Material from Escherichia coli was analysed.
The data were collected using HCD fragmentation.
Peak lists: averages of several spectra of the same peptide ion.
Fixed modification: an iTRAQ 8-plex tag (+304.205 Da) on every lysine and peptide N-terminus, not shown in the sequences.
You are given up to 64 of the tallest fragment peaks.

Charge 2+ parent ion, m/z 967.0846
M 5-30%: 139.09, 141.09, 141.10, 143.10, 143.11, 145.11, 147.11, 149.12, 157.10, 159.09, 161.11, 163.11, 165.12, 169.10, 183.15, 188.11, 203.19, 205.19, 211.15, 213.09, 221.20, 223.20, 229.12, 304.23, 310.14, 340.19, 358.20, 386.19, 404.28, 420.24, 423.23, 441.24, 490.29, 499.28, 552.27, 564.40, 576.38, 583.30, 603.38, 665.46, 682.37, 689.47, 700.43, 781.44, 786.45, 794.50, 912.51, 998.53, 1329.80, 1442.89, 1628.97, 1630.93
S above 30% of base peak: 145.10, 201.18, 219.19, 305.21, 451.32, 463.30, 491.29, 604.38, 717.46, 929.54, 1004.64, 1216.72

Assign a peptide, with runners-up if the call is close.
WLLPDPIETLK - firm

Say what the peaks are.
159.09  W immonium
183.15  internal LP-28
211.15  internal LP
213.09  internal PD
305.21  tag ion
310.14  internal PDP
340.19  internal PIE
423.23  internal LPDP
441.24  internal PIET
451.32  y1
463.30  a1
491.29  b1
552.27  internal PDPIE
564.40  y2
576.38  a2
604.38  b2
665.46  y3
689.47  a3
717.46  b3
794.50  y4
929.54  b5
1004.64  y6
1216.72  y8
1329.80  y9
1442.89  y10

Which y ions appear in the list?
y1, y2, y3, y4, y6, y8, y9 and y10.

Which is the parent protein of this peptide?
Thiazole synthase (thiG, P30139), residues 104 to 114.

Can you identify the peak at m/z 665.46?
The signal at m/z 665.46 is annotated y3: the last 3 residues (TLK), charge 1+.

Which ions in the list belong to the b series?
b1, b2, b3 and b5.